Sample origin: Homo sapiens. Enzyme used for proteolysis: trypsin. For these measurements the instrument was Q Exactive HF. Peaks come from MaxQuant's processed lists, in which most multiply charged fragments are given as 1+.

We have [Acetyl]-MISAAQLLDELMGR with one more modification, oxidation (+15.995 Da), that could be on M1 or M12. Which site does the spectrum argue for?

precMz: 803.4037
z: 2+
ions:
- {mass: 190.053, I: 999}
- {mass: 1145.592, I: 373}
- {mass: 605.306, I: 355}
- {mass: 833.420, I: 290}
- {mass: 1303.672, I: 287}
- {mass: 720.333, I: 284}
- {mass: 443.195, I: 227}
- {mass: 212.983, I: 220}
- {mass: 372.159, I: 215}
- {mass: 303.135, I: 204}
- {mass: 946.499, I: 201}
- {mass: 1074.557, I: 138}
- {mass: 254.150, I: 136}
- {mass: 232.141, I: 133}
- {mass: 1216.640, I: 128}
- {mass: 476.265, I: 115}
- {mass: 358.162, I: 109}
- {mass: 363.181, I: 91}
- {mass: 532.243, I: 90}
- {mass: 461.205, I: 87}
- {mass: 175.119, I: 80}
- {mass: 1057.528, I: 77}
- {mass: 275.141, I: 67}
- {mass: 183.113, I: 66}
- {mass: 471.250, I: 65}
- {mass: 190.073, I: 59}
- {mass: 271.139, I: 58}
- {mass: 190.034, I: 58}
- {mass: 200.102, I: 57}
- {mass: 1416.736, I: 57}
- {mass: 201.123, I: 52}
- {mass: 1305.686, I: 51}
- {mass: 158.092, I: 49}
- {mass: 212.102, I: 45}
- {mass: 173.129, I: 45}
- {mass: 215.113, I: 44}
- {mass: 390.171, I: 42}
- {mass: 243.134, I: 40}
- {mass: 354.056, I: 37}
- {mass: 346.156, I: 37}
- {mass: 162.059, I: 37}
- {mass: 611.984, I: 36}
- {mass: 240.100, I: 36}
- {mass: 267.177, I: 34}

Ion(s) b1+ at 190.053, y5+ at 605.306 and y10+ at 1145.592: match for M1, no match for M12. The modified residue is M1: [Acetyl]-M[Oxidation]ISAAQLLDELMGR.

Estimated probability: 99%
Ions assigned: 175.119 [y1+] | 232.141 [y2+] | 363.181 [y3+] | 476.265 [y4+] | 605.306 [y5+] | 720.333 [y6+] | 833.420 [y7+] | 946.499 [y8+] | 1074.557 [y9+] | 1145.592 [y10+] | 1216.640 [y11+] | 1303.672 [y12+] | 1416.736 [y13+] | 190.053 [b1+] | 303.135 [b2+] | 390.171 [b3+] | 461.205 [b4+] | 532.243 [b5+] | 158.092 [y1-NH3+] | 215.113 [y2-NH3+] | 346.156 [y3-NH3+] | 1057.528 [y9-NH3+] | 372.159 [b3-H2O+] | 443.195 [b4-H2O+] | 162.059 [a1+] | 275.141 [a2+] | 173.129 [int(IS-CO)] | 183.113 [int(IS-H2O)] | 200.102 [int(AQ)] | 201.123 [int(IS)] | 243.134 [int(EL)] | 271.139 [int(AAQ)] | 358.162 [int(LDE)]